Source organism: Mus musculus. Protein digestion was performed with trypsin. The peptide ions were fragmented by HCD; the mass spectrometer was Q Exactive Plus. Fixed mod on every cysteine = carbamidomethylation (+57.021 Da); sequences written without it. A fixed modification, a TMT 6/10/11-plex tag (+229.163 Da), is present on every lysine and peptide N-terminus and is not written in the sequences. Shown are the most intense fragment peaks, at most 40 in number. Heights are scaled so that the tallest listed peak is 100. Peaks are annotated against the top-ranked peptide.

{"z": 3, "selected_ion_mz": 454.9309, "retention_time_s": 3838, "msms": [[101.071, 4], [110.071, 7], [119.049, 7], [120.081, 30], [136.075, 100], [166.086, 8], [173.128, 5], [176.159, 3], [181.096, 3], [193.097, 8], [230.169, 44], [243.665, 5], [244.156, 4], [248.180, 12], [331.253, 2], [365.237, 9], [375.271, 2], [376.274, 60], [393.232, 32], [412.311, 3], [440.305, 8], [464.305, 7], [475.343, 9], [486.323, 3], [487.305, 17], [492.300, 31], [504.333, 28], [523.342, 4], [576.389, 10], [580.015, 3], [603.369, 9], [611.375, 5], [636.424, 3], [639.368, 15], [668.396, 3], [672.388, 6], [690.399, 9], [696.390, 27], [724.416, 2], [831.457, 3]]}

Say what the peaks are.
136.075 imm Y
376.274 y1
230.169 intact tag
393.232 b1
492.300 b2
120.081 imm F
504.333 y2
696.390 b4
487.305 y2-17
639.368 b3
365.237 a1
464.305 a2
611.375 a3
244.156 y2-17(2+)
101.071 imm Q
486.323 y2-18
668.396 a4
724.416 y4

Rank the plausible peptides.
YVFGYQK (very high)

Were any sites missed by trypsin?
No missed sites.